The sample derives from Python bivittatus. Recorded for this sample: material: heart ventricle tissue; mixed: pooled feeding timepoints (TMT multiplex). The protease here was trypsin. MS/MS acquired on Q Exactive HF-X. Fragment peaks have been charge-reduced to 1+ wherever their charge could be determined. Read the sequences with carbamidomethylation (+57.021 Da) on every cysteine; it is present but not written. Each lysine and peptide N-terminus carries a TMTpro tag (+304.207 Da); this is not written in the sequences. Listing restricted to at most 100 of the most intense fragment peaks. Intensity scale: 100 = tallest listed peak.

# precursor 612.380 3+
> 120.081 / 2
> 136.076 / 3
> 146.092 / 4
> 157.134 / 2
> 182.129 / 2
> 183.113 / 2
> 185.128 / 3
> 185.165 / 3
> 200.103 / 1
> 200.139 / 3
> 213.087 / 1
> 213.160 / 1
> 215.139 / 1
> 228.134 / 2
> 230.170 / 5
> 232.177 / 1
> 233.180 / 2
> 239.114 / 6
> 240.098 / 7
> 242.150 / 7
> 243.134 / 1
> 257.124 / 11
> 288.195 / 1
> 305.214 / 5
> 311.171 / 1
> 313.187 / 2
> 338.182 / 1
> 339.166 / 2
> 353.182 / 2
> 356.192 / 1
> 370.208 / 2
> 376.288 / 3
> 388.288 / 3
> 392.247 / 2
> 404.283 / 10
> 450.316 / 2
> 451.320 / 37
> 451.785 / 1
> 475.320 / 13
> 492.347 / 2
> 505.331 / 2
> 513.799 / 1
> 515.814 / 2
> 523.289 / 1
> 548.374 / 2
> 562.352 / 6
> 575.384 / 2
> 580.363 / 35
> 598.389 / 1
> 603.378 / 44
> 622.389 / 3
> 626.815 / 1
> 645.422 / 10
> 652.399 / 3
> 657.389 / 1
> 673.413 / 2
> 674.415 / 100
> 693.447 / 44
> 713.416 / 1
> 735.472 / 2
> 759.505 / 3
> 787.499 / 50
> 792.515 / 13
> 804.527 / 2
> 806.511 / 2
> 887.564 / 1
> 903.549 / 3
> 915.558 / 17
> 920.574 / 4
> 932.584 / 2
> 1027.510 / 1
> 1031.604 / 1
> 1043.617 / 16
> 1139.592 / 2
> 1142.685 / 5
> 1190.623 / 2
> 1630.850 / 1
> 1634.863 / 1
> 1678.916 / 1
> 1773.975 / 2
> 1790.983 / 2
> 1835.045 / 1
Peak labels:
- 674.415: b4+
- 787.499: b5+
- 603.378: b3+
- 693.447: y3+
- 451.320: y1+
- 580.363: y2+
- 915.558: b6+
- 1043.617: b7+
- 792.515: y4+
- 475.320: b2+
- 257.124: int(QQ)
- 404.283: b1+
- 242.150: int(LQ)
- 562.352: y2-H2O+
- 305.214: intact tag
- 1142.685: b8+
- 920.574: y5+
- 200.139: int(QV-CO)
- 903.549: y5-NH3+
- 185.128: int(AL)
- 759.505: a5+
- 185.165: int(VL-CO)
- 376.288: a1+
- 228.134: int(QV)
- 370.208: int(LQQ)
- 313.187: int(QAL)
- 515.814: y6-H2O++
- 157.134: int(AL-CO)
- 575.384: a3+
- 657.389: b4-NH3+
- 200.103: int(AQ)
- 215.139: int(LE-CO)
- 887.564: a6+
- 1031.604: y6-NH3+
- 451.785: y5-H2O++
- 243.134: int(LE)
- 356.192: int(QQV)
- 213.160: int(VL)
Best match: VAQALQQVLEK, 99%
PTMs: only the fixed ones | Monoisotopic mass: 1834.1173 Da | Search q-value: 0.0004 | From protein: Integrin beta-1-binding protein 2 (ITGB1BP2, A0A9F2NQH6) | Residues: 116-126 | Species: Python bivittatus | Order not fixed by the main ion series: none